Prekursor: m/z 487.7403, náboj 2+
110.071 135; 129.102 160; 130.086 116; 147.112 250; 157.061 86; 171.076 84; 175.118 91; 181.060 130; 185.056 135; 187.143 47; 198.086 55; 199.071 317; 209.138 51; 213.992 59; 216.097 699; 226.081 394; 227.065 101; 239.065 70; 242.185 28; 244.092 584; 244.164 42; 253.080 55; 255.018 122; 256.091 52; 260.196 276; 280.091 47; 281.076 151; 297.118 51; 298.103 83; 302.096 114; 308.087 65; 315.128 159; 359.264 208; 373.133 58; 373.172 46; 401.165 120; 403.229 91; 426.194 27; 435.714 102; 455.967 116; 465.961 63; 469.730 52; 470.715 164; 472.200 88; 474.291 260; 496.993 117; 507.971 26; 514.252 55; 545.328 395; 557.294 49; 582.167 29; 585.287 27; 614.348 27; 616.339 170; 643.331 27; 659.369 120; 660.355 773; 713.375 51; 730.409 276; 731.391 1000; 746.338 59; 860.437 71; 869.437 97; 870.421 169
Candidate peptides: {"NEAN[Deamidated]ADVLK": "99%"}
Modifications: deamidation on N4; Formula: C40H67N11O17; Precursor mass error: -5.7 ppm; Bonds covered: 8 of 8; From protein: RELT-like protein 1 (RELL1, Q8IUW5); Residues: 127-135; Organism: Homo sapiens; Neutral mass: 973.466 Da
Ion assignments:
| m/z | ion |
|---|---|
| 147.112 | y1 |
| 260.196 | y2 |
| 359.264 | y3 |
| 474.291 | y4 |
| 545.328 | y5 |
| 660.355 | y6 |
| 731.391 | y7 |
| 860.437 | y8 |
| 244.092 | b2 |
| 315.128 | b3 |
| 129.102 | y1-H2O |
| 130.086 | y1-NH3 |
| 242.185 | y2-H2O |
| 643.331 | y6-NH3 |
| 713.375 | y7-H2O |
| 226.081 | b2-H2O |
| 227.065 | b2-NH3 |
| 297.118 | b3-H2O |
| 298.103 | b3-NH3 |
| 216.097 | a2 |
| 302.096 | int(N[Deamidated]AD) |
| 373.133 | int(AN[Deamidated]AD) |
| 401.165 | int(N[Deamidated]ADV) |

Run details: The material is from Homo sapiens. enzyme=trypsin. Tandem mass spectra were obtained by HCD.